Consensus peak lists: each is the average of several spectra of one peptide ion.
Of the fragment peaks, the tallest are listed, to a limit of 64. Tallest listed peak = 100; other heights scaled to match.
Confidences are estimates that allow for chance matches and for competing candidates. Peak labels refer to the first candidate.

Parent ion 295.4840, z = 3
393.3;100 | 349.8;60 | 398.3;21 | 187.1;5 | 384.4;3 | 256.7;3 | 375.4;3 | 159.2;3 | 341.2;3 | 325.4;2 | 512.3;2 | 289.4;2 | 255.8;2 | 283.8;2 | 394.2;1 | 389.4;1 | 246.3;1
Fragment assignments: y6²⁺ = 393.3, y5²⁺ = 349.8, b2 = 187.1, y6-H2O²⁺ = 384.4, y3 = 375.4, y4 = 512.3
Proposed sequence: VSWHEAR (almost certain, 99%)
Modified residues: none
Chemical formula: C39H57N13O11
Bond coverage: 4 of 6
Source protein: Threonine--tRNA ligase (thrS, P0A8M3)
Position in protein: 139-145
Organism: Escherichia coli
Order taken from the database: E5-R7

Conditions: Material from Escherichia coli was analysed. Fragmentation method: CID. Expect fragment mass errors of up to 0.5 m/z.